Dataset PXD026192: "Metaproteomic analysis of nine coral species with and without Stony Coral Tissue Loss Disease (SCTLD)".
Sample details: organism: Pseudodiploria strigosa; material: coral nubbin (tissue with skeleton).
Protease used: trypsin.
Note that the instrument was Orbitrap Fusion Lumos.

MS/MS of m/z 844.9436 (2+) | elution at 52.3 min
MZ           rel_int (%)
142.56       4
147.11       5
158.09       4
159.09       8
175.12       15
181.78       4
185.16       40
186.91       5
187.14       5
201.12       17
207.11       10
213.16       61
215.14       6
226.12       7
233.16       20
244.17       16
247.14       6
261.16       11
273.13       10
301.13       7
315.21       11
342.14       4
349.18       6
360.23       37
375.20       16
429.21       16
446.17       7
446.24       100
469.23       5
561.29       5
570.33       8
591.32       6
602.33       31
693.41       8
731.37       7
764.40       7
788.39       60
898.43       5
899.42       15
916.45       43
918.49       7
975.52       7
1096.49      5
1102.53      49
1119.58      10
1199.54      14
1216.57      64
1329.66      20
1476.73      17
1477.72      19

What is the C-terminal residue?
R, that is, arginine.

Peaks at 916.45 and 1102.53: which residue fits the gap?
It works out to 186.08, which fits tryptophan (W) (residue mass 186.08).

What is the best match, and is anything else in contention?
IVFINWQGEGVPSSR
Chance of being right: 99%

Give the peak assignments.
158.09 = y1-NH3; 159.09 = immonium W; 175.12 = y1; 185.16 = a2; 213.16 = b2; 233.16 = int FI-CO; 247.14 = int VF; 261.16 = int FI; 273.13 = int NW-CO; 301.13 = int NW; 349.18 = y3; 360.23 = b3; 375.20 = int FIN; 429.21 = y4-NH3; 446.24 = y4; 570.33 = b5-NH3; 602.33 = y6; 731.37 = y7; 788.39 = y8; 899.42 = y9-NH3; 916.45 = y9; 1102.53 = y10; 1199.54 = y11-NH3; 1216.57 = y11; 1329.66 = y12; 1476.73 = y13; 1477.72 = y13 M+1

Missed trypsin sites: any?
Count: 0.

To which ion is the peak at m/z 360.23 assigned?
m/z 360.23 is labelled b3, which refers to the first 3 residues (IVF), charge 1+.